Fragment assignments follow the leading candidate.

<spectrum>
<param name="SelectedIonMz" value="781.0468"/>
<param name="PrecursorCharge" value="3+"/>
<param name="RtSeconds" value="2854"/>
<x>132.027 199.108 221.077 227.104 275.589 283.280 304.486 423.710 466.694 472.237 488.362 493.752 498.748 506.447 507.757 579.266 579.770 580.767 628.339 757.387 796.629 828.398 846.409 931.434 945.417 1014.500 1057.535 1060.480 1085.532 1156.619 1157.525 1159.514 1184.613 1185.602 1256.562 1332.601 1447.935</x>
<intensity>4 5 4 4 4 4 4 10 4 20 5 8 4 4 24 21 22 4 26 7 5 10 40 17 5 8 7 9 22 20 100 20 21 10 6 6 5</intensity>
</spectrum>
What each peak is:
internal PE-CO	199.108
internal PE	227.104
b8++	423.710
b9++	472.237
b10-H2O++	498.748
b10++	507.757
y10++	579.266
y10++ 13C	579.770
y6+	628.339
y7+	757.387
b8-H2O+	828.398
b8+	846.409
y8+	931.434
b10+	1014.500
y9+	1060.480
b11+	1085.532
a12+	1156.619
y10+	1157.525
b12+	1184.613
Peptide: RPVSGEYGPAAVPEC[+71.0371]EPGLGER [40%]

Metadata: Source organism: Rattus norvegicus. Cleavage enzyme: trypsin. Fragmentation was carried out by HCD, with Orbitrap Exploris 480 as the instrument.